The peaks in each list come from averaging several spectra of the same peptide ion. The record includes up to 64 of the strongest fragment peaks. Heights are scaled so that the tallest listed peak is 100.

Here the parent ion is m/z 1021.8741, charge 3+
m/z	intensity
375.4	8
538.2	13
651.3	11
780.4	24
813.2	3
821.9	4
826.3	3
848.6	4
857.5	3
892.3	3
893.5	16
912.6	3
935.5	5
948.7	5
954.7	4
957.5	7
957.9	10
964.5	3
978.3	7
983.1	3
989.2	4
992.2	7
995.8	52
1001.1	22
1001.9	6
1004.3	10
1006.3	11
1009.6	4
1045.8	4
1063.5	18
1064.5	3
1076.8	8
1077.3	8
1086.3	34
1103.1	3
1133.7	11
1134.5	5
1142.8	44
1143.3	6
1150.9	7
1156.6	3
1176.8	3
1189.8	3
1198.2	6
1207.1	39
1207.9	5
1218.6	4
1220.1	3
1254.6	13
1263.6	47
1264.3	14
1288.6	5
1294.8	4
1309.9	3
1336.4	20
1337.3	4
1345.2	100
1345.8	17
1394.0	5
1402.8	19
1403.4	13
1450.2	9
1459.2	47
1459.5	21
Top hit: SPPLFSPYQHLLYVAEASGLLEIYDLK
Match probability: 99%
Calculated mass: 3062.6005 Da | Intensity explained: 63% | From protein: Nucleoporin nup132 (nup132, Q9UTH0) | Residues the ladder does not order: S1-V14, E16-A17, G19-L20
Interpreted peaks: y4 at 538.2, y5 at 651.3, y6 at 780.4, b14++ at 821.9, b15++ at 857.5, y7 at 893.5, b17++ at 957.9, b18++ at 1001.1, y9 at 1063.5, y9 isotope at 1064.5, b20++ at 1086.3, b21-H2O++ at 1133.7, b21++ at 1142.8, b22-H2O++ at 1198.2, b22++ at 1207.1, b23-H2O++ at 1254.6, b23++ at 1263.6, b24-H2O++ at 1336.4, b24++ at 1345.2, b25++ at 1402.8, b26-H2O++ at 1450.2, b26++ at 1459.2

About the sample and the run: Species: Schizosaccharomyces pombe. Spectra were acquired by CID fragmentation. Fragment masses are of low resolution, good to about 0.5 m/z.